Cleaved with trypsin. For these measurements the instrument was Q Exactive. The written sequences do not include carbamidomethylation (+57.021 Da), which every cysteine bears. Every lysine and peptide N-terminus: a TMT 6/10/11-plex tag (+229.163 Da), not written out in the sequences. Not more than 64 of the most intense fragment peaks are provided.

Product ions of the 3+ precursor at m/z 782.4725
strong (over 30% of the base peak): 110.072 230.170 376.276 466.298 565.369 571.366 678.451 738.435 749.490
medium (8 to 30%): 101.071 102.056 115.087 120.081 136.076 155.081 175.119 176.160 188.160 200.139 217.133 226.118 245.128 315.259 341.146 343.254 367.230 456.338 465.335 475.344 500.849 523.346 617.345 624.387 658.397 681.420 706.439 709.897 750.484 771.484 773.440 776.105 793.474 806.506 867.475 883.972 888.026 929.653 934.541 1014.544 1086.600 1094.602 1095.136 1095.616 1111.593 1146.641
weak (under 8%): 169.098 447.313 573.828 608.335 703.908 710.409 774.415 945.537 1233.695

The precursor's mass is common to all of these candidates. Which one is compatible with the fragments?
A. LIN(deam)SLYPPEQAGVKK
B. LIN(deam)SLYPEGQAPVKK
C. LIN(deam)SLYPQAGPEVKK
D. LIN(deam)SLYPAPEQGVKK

Answer: B

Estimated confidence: confident, 99%
Assigned peaks:
376.276	y1
929.653	y4
465.335	y4++
500.849	y5++
706.439	y9++
888.026	y12++
945.537	y13++
343.254	b1
456.338	b2
571.366	b3
658.397	b4
771.484	b5
934.541	b6
315.259	a1
101.071	imm. Q
102.056	imm. E
136.076	imm. Y
230.170	cleaved tag